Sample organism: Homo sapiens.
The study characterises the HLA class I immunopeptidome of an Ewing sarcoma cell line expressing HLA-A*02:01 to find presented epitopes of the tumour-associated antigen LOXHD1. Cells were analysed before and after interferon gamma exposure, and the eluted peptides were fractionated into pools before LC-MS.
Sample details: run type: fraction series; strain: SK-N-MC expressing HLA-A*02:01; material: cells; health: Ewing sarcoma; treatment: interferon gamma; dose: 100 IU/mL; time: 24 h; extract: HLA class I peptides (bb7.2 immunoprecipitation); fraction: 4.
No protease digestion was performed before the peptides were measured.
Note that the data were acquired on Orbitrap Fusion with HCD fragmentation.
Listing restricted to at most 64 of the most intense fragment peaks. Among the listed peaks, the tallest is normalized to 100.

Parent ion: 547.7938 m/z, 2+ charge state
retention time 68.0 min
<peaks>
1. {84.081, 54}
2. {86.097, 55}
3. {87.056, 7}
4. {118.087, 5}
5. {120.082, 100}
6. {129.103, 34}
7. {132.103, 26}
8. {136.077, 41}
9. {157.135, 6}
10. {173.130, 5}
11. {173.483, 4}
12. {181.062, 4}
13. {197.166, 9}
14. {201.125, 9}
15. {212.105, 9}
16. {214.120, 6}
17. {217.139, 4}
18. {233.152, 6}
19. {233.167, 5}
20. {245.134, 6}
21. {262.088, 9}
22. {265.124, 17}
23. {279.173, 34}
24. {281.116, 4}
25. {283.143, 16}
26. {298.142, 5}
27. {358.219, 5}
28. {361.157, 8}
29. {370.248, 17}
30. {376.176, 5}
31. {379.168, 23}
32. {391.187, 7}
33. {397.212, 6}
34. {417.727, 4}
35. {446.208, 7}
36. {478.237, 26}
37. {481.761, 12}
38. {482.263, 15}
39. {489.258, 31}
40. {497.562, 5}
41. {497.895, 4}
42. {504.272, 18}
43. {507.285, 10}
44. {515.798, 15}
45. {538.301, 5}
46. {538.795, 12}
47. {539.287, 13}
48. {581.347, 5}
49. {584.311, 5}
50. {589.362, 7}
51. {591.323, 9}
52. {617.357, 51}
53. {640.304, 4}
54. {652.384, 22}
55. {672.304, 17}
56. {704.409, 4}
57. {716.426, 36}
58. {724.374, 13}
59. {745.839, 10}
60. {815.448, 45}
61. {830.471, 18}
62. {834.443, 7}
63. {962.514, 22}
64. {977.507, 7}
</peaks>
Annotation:
m/z 118.087: y1 +V
m/z 265.124: y2 +M(+15.99)
m/z 379.168: y3 +N
m/z 478.237: y4 +V
m/z 591.323: y5 +I
m/z 704.409: y6 +L
m/z 391.187: b3 +KMM
m/z 504.272: b4 +L
m/z 617.357: b5 +I
m/z 716.426: b6 +V
m/z 830.471: b7 +N
m/z 977.507: b8 +M(+15.99)
m/z 489.258: b8^2
m/z 201.125: y2-64
m/z 361.157: y3-18
m/z 589.362: a5
m/z 515.798: parent-64^2
m/z 538.795: parent-18^2
m/z 539.287: parent-17^2
m/z 358.219: internal-MLI
m/z 376.176: internal-MML
m/z 84.081: K-17 immonium
m/z 86.097: L/I immonium
m/z 87.056: N immonium
What it could be:
#1 KMMLIVNM(+15.99)V - very strong, 99%
Chemical formula: C47H87N11O12S3
Monoisotopic mass: 1093.5698 Da
Precursor mass error: +3.0 ppm
Matched intensity: 44%
Cleavages seen: 6 of 8
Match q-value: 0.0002
Observed mass: 1093.573 Da
Order taken from the database: K1-M3
Probable second peptide in the scan: KQLPNAYFL/2 at m/z 547.31, with y1 132.103, y2 279.173, b3 370.248, b5 581.347, b6 652.384, y6 724.374, b7 815.448, b8 962.514